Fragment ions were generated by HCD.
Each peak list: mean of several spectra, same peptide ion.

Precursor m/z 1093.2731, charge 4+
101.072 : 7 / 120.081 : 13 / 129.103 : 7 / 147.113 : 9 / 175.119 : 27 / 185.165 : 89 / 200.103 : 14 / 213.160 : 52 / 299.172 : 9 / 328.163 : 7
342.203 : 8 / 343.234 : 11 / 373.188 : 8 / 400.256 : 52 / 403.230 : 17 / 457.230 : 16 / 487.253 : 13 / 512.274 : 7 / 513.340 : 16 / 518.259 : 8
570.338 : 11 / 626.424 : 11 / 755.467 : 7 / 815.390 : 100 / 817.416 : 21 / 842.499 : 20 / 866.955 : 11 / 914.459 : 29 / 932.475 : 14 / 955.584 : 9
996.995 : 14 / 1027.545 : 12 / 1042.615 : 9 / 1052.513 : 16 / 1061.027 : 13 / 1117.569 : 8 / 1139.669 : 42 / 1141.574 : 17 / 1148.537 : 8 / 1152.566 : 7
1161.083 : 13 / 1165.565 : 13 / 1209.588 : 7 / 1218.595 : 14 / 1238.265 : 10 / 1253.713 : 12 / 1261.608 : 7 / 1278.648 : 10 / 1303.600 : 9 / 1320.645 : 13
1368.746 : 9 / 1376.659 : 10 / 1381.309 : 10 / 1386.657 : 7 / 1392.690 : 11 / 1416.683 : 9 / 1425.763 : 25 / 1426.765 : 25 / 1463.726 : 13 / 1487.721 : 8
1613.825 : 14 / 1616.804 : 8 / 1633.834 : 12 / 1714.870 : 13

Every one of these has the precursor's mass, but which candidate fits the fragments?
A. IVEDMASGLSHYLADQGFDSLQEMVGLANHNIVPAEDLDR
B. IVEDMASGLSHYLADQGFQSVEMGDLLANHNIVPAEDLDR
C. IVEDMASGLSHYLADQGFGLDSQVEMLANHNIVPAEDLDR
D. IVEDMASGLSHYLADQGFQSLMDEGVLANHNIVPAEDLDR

IVEDMASGLSHYLADQGFDSLQEMVGLANHNIVPAEDLDR, option A. Matched b and y ions by option: 27 for A, 21 for B, 20 for C and 21 for D.

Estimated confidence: very strong, 99%
Fragment assignments: 175.119 (y(1)), 403.230 (y(3)), 518.259 (y(4)), 815.390 (y(7)), 914.459 (y(8)), 1027.545 (y(9)), 1278.648 (y(11)), 1392.690 (y(12)), 1463.726 (y(13)), 1633.834 (y(15)), 817.416 (y(15)^2), 866.955 (y(16)^2), 932.475 (y(17)^2), 996.995 (y(18)^2), 1061.027 (y(19)^2), 1117.569 (y(20)^2), 1161.083 (y(21)^2), 1218.595 (y(22)^2), 1320.645 (y(24)^2), 1261.608 (y(35)^3), 1386.657 (y(38)^3), 213.160 (b(2)), 342.203 (b(3)), 457.230 (b(4)), 1303.600 (b(12)), 1416.683 (b(13)), 1487.721 (b(14)), 1616.804 (y(15)-17), 1052.513 (y(19)-17^2), 1152.566 (y(21)-17^2), 1209.588 (y(22)-18^2), 185.165 (a(2)), 299.172 (internal LAN), 101.072 (Imm-Q), 120.081 (Imm-F)